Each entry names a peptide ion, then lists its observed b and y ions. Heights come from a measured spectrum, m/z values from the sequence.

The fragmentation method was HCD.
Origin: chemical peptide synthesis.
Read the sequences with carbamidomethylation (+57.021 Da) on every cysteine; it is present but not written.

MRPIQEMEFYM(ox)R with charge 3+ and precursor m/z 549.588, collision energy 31
175.119 170 y1+
243.112 50 y3++
249.646 30 b4++
288.149 240 b2+
313.676 280 b5++
316.647 90 y4++
322.154 150 y2+
378.197 260 b6++
385.202 10 b3+
443.717 60 b7++
446.688 30 y6++
485.218 480 y3+
498.286 500 b4+
508.239 40 b8++
626.344 440 b5+
632.286 669 y4+
680.307 50 y10++
755.387 999 b6+
761.329 609 y5+
886.427 170 b7+
892.369 160 y6+
1015.470 140 b8+
1021.412 110 y7+
1149.470 10 y8+
1162.538 10 b9+

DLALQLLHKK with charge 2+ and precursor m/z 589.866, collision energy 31
147.113 440 y1+
229.118 999 b2+
275.208 160 y2+
300.155 909 b3+
383.750 60 y6++
412.267 300 y3+
413.239 170 b4+
440.292 260 y7++
475.811 569 y8++
525.351 260 y4+
532.353 240 y9++
541.298 100 b5+
638.435 290 y5+
654.382 110 b6+
766.493 609 y6+
879.577 539 y7+
904.525 100 b8+
950.615 529 y8+
1032.620 60 b9+

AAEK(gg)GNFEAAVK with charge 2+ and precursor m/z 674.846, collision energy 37
143.081 330 b2+
147.113 629 y1+
246.181 370 y2+
272.124 120 b3+
317.218 320 y3+
388.255 430 y4+
514.262 70 b4+
517.298 220 y5+
539.288 70 y9++
664.366 230 y6+
778.409 160 y7+
832.395 80 b7+
835.431 999 y8+
961.437 70 b8+
1077.569 230 y9+
1206.611 50 y10+

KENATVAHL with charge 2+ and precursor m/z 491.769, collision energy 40
132.102 20 y1+
258.145 90 b2+
269.161 999 y2+
340.198 370 y3+
372.188 30 b3+
439.266 80 y4+
443.225 60 b4+
540.314 80 y5+
544.273 60 b5+
611.351 50 y6+
643.341 90 b6+
714.378 150 b7+
725.394 80 y7+
854.437 60 y8+

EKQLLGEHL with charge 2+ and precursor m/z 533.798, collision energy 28
132.102 189 y1+
258.145 175 b2+
269.161 661 y2+
386.203 338 b3+
455.225 999 y4+
468.251 364 b8++
469.277 446 y8++
499.287 135 b4+
568.309 851 y5+
612.372 67 b5+
681.393 985 y6+
798.436 122 b7+
809.452 945 y7+

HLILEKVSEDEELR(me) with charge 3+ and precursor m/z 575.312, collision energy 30
189.135 120 y1+
251.150 529 b2+
302.219 180 y2+
364.234 170 b3+
417.266 160 b7++
431.261 40 y3+
477.318 130 b4+
525.303 20 b9++
559.788 150 y9++
560.304 170 y4+
606.361 290 b5+
624.309 110 y10++
675.331 220 y5+
680.851 210 y11++
734.456 110 b6+
737.393 569 y12++
793.935 200 y13++
804.373 210 y6+
891.405 999 y7+
990.474 320 y8+
1118.569 40 y9+
1247.611 40 y10+

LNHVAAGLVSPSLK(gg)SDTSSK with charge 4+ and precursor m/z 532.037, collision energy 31
147.113 100 y1+
234.145 50 y2+
321.177 30 y3+
332.182 30 b7++
365.193 70 b3+
388.535 30 y10+++
388.724 30 b8++
417.546 20 y11+++
422.225 120 y4+
433.714 50 y7++
464.262 70 b4+
481.775 30 b10++
488.263 20 y13+++
490.256 30 y8++
507.270 20 y14+++
533.772 80 y9++
535.299 70 b5+
537.251 50 y5+
573.817 20 b12++
582.299 999 y10++
606.336 80 b6+
624.284 240 y6+
625.815 619 y11++
663.357 410 b7+
671.352 30 y19+++
675.349 130 y12++
760.402 30 y14++
776.441 370 b8+
866.421 140 y7+
875.510 50 b9+
979.505 60 y8+
1066.537 100 y9+
1163.590 80 y10+
1250.622 20 y11+

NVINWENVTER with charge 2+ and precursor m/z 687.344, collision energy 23
175.119 40 y1+
214.119 839 b2+
304.162 40 y2+
327.203 440 b3+
405.209 170 y3+
441.246 140 b4+
467.225 20 y7++
504.278 50 y4+
524.246 50 y8++
580.788 420 y9++
618.321 200 y5+
627.325 120 b5+
630.323 40 y10++
747.363 360 y6+
756.367 40 b6+
870.410 10 b7+
933.442 430 y7+
969.479 50 b8+
1047.485 999 y8+
1160.569 719 y9+

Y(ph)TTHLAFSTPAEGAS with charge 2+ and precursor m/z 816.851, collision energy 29
106.050 50 y1+
177.087 140 y2+
234.108 50 y3+
363.151 150 y4+
531.241 959 y6+
583.191 120 b4+
632.289 40 y7+
635.779 50 b11++
696.275 390 b5+
700.300 130 b12++
728.811 160 b13++
767.312 609 b6+
914.381 999 b7+
1001.413 160 b8+
1102.460 440 b9+
1270.550 300 b11+
1399.593 380 b12+
1456.614 190 b13+

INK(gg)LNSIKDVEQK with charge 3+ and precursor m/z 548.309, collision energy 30
147.113 160 y1+
228.134 170 b2+
275.171 200 y2+
373.706 50 y6++
404.214 50 y3+
430.248 20 y7++
470.272 190 b3+
473.764 60 y8++
503.282 110 y4+
530.785 120 y9++
570.822 40 b9++
583.356 30 b4+
587.327 330 y10++
620.356 40 b10++
684.878 50 b11++
697.399 10 b5+
708.396 639 y11++
746.404 210 y6+
748.907 50 b12++
765.418 999 y12++
784.431 60 b6+
859.488 30 y7+
897.515 30 b7+
946.520 70 y8+
1060.563 100 y9+
1173.647 70 y10+

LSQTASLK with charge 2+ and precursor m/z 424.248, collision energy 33
147.113 350 y1+
201.123 420 b2+
260.197 10 y2+
324.190 20 y6++
329.182 50 b3+
430.230 90 b4+
501.267 80 b5+
519.314 799 y5+
647.372 999 y6+

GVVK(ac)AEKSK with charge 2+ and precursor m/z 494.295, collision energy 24
147.113 490 y1+
157.097 180 b2+
234.145 340 y2+
256.166 170 b3+
362.240 190 y3+
366.716 160 y6++
416.250 999 y7++
426.271 90 b4+
465.785 70 y8++
491.282 150 y4+
497.308 70 b5+
562.320 420 y5+
626.351 70 b6+
732.425 559 y6+
831.493 400 y7+
841.478 280 b8+

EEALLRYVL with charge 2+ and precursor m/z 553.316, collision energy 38
132.102 230 y1+
231.170 60 y2+
259.092 290 b2+
330.130 120 b3+
443.214 10 b4+
550.335 480 y4+
663.419 999 y5+
712.399 160 b6+
776.503 500 y6+
847.540 999 y7+
875.462 100 b7+
974.531 30 b8+
976.583 90 y8+

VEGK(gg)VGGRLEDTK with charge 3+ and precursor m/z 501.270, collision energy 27
147.113 40 y1+
229.118 220 b2+
248.160 380 y2+
286.140 10 b3+
363.187 10 y3+
438.233 50 y8++
487.767 70 y9++
528.278 30 b4+
608.836 80 y10++
627.346 30 b5+
627.826 210 b11++
637.347 999 y11++
701.868 549 y12++
875.458 40 y8+
974.527 40 y9+